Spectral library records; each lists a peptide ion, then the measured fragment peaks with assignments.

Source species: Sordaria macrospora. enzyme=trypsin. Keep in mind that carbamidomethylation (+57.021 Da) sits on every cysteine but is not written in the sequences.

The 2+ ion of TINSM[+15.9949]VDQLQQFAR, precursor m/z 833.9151
129.102 21
136.076 18
142.122 15
169.097 14
174.088 26 int. NS-CO
175.119 155 y1
187.144 654 a2
197.128 14 b2-H2O
200.140 21 int. IN-CO
201.105 16
202.082 80 int. NS
215.139 251 b2
219.116 26 int. M[+15.9949]V-CO
228.134 42 int. IN
229.100 63
235.075 64 int. SM[+15.9949]
246.156 175 y2
247.112 18 int. M[+15.9949]V
267.109 18
285.120 23
285.228 19
316.131 60 int. SM[+15.9949]V-H2O
328.168 33
329.182 98 b3
331.105 43 int. NSM[+15.9949]-H2O
332.091 51
334.143 25 int. SM[+15.9949]V
343.161 17 int. VDQ
349.117 137 int. NSM[+15.9949]
353.183 14
393.225 252 y3
398.204 33 b4-H2O
416.212 50 b4
420.188 15
429.218 20
431.160 25
448.184 55 int. NSM[+15.9949]V
449.174 19
490.199 19 int. M[+15.9949]VDQ
503.271 16 y4-H2O
504.254 28 y4-NH3
513.240 31
521.282 330 y4
527.229 29
544.286 85
545.242 59 b5-H2O
549.266 30
563.238 54
586.320 40
615.280 21
626.308 29 y10^2+
627.279 24
631.332 17
632.312 55 y5-NH3
644.306 31 b6-H2O
645.289 15 b6-NH3
649.341 442 y5
662.319 28 b6
686.335 19
691.274 19
717.842 32 y12-H2O^2+
740.362 25
745.397 19 y6-NH3
759.334 24 b7-H2O
762.426 322 y6
787.330 21
801.914 47 p-CH4SO^2+
804.359 24
872.459 24
873.458 104 y7-NH3
887.394 17 b8-H2O
890.485 455 y7
988.486 84 y8-NH3
1000.478 30 b9-H2O
1005.515 999 y8
1015.506 26
1018.480 29 b9
1052.535 27
1086.559 19 y9-H2O
1087.553 52 y9-NH3
1097.533 210
1104.582 755 y9
1114.559 33
1167.560 25
1187.611 143 y10-CH4SO
1195.627 31
1238.597 37
1251.617 132 y10
1256.647 34
1257.612 17
1274.644 266 y11-CH4SO
1337.650 20
1338.648 197 y11
1370.660 50
1370.686 21
1388.685 299 y12-CH4SO
1434.683 20 y12-H2O
1435.667 53 y12-NH3
1452.688 193 y12
1584.784 23
Confidence in the match: secure

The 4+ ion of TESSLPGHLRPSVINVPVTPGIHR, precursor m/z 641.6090
185.093 13 int. PS
196.697 32
197.128 135 int. VP
201.123 13 int. SL
203.103 215 a2
231.097 175 b2
270.145 14
295.151 11 y2-NH3
298.175 128 int. SLP
300.120 11 b3-H2O
312.178 21 y2
318.129 41 b3
340.696 15 y6^2+
369.142 46
377.225 12
387.149 66 b4-H2O
405.163 17 b4
405.220 13
423.234 11
425.261 13 y3
429.750 14 y8-H2O^2+
472.243 12
482.219 19
482.284 124 y4
490.250 43 a5
500.236 53 b5-H2O
511.289 18 int. PSVIN
518.243 20 b5
561.327 19 int. PGHLR
571.845 12
579.337 999 y5
585.842 24
623.339 10
636.359 51
649.308 11
666.844 13
679.880 68
680.384 496 y6
681.861 20
737.905 53 b14^2+
738.397 29
779.451 183 y7
785.920 13 b15-H2O^2+
795.429 64
795.920 30
809.371 18 b8
816.473 20
830.955 20
832.485 16
845.453 18
858.485 21 y8-H2O
876.504 994 y8
893.491 13
943.038 12
957.563 59 y9-H2O
975.568 19 y9
1014.901 13
1023.579 18 y19^2+
1024.067 15
1071.599 508 y10-H2O
1078.547 23 b10
1089.631 20 y10
1103.325 14
1142.687 88
1170.678 125
1255.051 15
1333.736 28
1366.777 17
1457.831 39
1588.848 552 b15
1687.920 390 b16
1782.986 16
1841.710 20
Confidence in the match: secure

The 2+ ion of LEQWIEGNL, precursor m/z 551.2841
84.045 71 immonium E-H2O
86.097 999 immonium L/I
87.056 105 immonium N
88.040 36
101.071 177 immonium Q
102.055 99 immonium E
110.072 37
120.081 39
127.050 38
129.102 42
132.102 216 y1
136.076 38
155.045 27
155.082 10
159.091 66 immonium W
169.061 80
172.072 178 int. GN
183.113 61
183.149 97
185.165 19
187.107 13
198.128 14
200.140 15
201.123 40
211.144 64
212.092 40
215.139 160 a2
228.134 24 y2-H2O
229.118 96 y2-NH3
238.083 14
240.097 49 int. EQ-H2O
240.134 200
243.134 222 b2
246.144 87 y2
249.158 11
255.148 10
258.109 65 int. EQ
259.122 33
268.128 27
272.176 96 int. WI-CO
283.104 137 int. EGN-H2O
284.088 65
285.155 16 y3-H2O
286.139 33 y3-NH3
294.181 153
297.133 32
298.119 27
300.172 78 int. WI
301.114 64 int. EGN
302.098 77
303.165 39 y3
315.146 93 int. QW
321.684 27
351.167 72
356.217 15
365.216 30
368.193 19
369.178 45
371.193 384 b3
383.205 14
387.186 16
396.189 11
397.169 26
409.214 15
411.203 87 int. WIE-H2O
414.196 45 y4-H2O
415.182 45 y4-NH3
426.178 67 int. EQW-H2O
428.229 49 int. QWI
429.213 30 int. WIE
432.208 37 y4
438.198 17
439.256 26
444.187 43 int. EQW
454.169 12
484.274 13
494.239 10
511.264 14
512.249 52
524.285 11
529.277 109 a4
539.258 60 b4-H2O
540.247 19 b4-NH3
557.272 271 b4
573.292 78
586.414 12
601.254 14
625.330 18
641.292 12
642.355 39
652.347 11 b5-H2O
653.321 18 b5-NH3
670.354 101 b5
686.309 16
696.803 11
711.303 17
729.450 13
743.317 14
785.455 11
799.391 12 b6
Confidence in the match: secure

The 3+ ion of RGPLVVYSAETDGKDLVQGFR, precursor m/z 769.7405
159.092 84
175.119 145 y1
186.124 140 int. GK
201.088 42 int. AE
201.123 202 int. DL-CO
213.088 25
229.118 117 int. DL
233.093 26
233.130 28
245.129 33
258.145 36
276.157 29
283.141 58
301.151 47 int. DGK
301.838 50
344.145 127
362.182 27 y3-NH3
379.208 178 y3
389.241 22
414.239 20
424.267 61 b4
463.772 19
465.216 22
481.774 21 y8^2+
490.242 19 y4-NH3
495.341 25 a5
507.268 271 y4
523.334 377 b5
594.403 93
606.335 324 y5
607.330 39
622.402 552 b6
663.858 23
665.341 21
696.342 51
700.404 57
719.421 429 y6
757.470 65 a7
761.881 34 y14^2+
764.075 235
785.467 327 b7
785.887 21 b15-H2O^2+
794.907 52 b15^2+
795.404 125
797.378 26
807.430 26
813.480 40
817.418 26 y7-NH3
834.446 999 y7
843.911 29
845.514 19
851.940 33
854.493 219 b8-H2O
861.414 30
869.448 22
872.502 157 b8
873.492 88
915.540 79 a9
916.530 28
943.535 380 b9
962.544 107 y8
1003.537 25
1019.562 648 y9
1040.495 26
1044.578 139 a10
1067.550 99 y20-NH3^2+
1068.530 19
1072.578 493 b10
1074.534 106
1076.556 37
1130.614 20
1131.549 91
1132.535 32
1134.583 508 y10
1145.624 35
1173.610 87
1174.632 86
1217.628 60 y11-H2O
1230.597 40
1235.640 534 y11
1271.613 25 b12-NH3
1288.649 512 b12
1290.636 28
1291.606 28
1292.619 86
1294.611 30
1295.635 19
1308.626 24
1309.646 20
1328.650 24 b13-NH3
1345.678 180 b13
1364.673 79 y12
1365.696 99
1390.746 23
1391.693 27
1435.712 100 y13
1505.745 24
1522.735 105 y14
1686.804 27
1833.832 67
Confidence in the match: secure